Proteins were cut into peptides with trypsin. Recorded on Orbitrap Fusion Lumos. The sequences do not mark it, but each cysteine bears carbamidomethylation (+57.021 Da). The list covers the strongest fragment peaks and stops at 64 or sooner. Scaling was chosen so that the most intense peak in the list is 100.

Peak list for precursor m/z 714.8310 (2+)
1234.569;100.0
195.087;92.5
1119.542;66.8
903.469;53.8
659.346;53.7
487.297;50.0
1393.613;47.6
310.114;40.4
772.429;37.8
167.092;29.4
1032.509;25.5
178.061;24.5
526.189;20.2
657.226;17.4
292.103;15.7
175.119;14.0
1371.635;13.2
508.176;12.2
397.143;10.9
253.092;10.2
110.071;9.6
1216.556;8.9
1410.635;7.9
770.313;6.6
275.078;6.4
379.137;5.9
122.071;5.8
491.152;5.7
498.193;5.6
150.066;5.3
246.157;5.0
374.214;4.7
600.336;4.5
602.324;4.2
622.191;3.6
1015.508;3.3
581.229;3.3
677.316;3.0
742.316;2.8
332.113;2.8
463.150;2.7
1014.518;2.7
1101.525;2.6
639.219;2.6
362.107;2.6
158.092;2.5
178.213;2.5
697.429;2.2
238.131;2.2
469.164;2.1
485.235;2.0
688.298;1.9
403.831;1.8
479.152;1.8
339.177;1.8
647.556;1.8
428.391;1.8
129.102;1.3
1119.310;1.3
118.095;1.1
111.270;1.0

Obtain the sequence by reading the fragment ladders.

The precursor ion (m/z 714.8310, charge 2+) has a neutral mass of 1427.647 Da.

y-ion series, C-terminus onward, starting at 19.018 (water plus a proton):
y1 175.119: +156.101 = R
y2 246.157: +71.038 = A
y3 374.214: +128.057 = Q
y4 487.297: +113.083 = L/I
y5 602.324: +115.027 = D
y6 659.346: +57.022 = G
y7 772.429: +113.083 = L/I
y8 903.469: +131.040 = M
y9 1032.509: +129.040 = E
y10 1119.542: +87.033 = S
y11 1234.569: +115.027 = D
y12 1371.635: +137.066 = H
Last y -> MH+ (whole peptide): 57.02 = G

b-ion ladder, read starting at the N-terminus, from a single proton (1.007):
b2 195.087: +194.080 = tentatively G + H, order unknown
b3 310.114: +115.027 = D
b4 397.143: +87.029 = S
b5 526.189: +129.046 = E
b6 657.226: +131.037 = M
b7 770.313: +113.087 = L/I

The peptide matched here is GHDSEMIGDLQAR; its mass is calculated as 1427.646 Da. Caveat: nothing in these steps tells L from I.

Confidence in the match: 99%
Annotated peaks: 110.071 = H immonium, 158.092 = y1-NH3, 167.092 = a2, 175.119 = y1, 195.087 = b2, 246.157 = y2, 253.092 = int(HD), 292.103 = b3-H2O, 310.114 = b3, 374.214 = y3, 379.137 = b4-H2O, 397.143 = b4, 463.150 = int(DSEM), 469.164 = int(HDSE), 487.297 = y4, 498.193 = a5, 508.176 = b5-H2O, 526.189 = b5, 602.324 = y5, 639.219 = b6-H2O, 657.226 = b6, 659.346 = y6, 677.316 = y12-H2O²⁺, 742.316 = a7, 770.313 = b7, 772.429 = y7, 903.469 = y8, 1032.509 = y9, 1101.525 = y10-H2O, 1119.542 = y10, 1216.556 = y11-H2O, 1234.569 = y11, 1371.635 = y12